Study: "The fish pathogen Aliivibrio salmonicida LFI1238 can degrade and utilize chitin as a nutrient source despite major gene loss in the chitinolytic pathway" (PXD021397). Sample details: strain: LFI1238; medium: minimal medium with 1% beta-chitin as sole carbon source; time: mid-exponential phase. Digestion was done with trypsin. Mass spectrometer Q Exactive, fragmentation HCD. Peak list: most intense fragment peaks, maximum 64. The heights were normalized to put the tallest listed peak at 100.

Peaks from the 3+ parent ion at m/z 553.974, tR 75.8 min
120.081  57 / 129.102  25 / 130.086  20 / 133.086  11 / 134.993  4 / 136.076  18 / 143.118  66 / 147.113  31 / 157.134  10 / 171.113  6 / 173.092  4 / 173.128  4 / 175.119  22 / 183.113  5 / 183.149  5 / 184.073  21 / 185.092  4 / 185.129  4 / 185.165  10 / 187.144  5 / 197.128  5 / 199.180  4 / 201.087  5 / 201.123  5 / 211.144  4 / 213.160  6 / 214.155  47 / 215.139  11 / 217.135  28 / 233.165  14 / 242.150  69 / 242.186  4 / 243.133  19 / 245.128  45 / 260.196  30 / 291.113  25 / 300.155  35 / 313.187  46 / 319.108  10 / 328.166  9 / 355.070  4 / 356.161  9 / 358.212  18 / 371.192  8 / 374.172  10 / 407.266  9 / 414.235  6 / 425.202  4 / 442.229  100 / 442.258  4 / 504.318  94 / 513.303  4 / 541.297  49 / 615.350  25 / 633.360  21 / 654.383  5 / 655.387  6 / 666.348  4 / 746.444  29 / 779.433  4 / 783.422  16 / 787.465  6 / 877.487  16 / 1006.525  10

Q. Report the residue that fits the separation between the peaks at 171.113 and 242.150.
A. The step is 71.037; alanine (A) has residue mass 71.037 and matches it.

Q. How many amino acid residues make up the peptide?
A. Number of residues: 14.

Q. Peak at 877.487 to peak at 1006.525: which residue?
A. For a gap of 129.038, the match is glutamate (E), with residue mass 129.043.

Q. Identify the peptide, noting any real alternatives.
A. [Carbamidomethyl]-LAAEVLEMIEPFIK (90%)

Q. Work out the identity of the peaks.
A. b4 442.23, y4 504.32, b2 242.15, a1 143.12, imm F 120.08, b5 541.30, a2 214.16, b3 313.19, internal PF 245.13, internal AEV 300.16, y1 147.11, y2 260.20, y6 746.44, internal PF-CO 217.14, y5-H2O 615.35, y1-H2O 129.10, y5 633.36, y1-NH3 130.09, internal LE 243.13, internal PFI 358.21, b7 783.42, y7 877.49, internal LE-CO 215.14, internal LEM 374.17, internal VL-CO 185.17, y8 1006.53, y3 407.27, internal LEM-H2O 356.16, internal AAEV 371.19, internal VL 213.16, b1 171.11, a4 414.24, b6 654.38, internal AE 201.09, y2-H2O 242.19, a5 513.30, internal AE-CO 173.09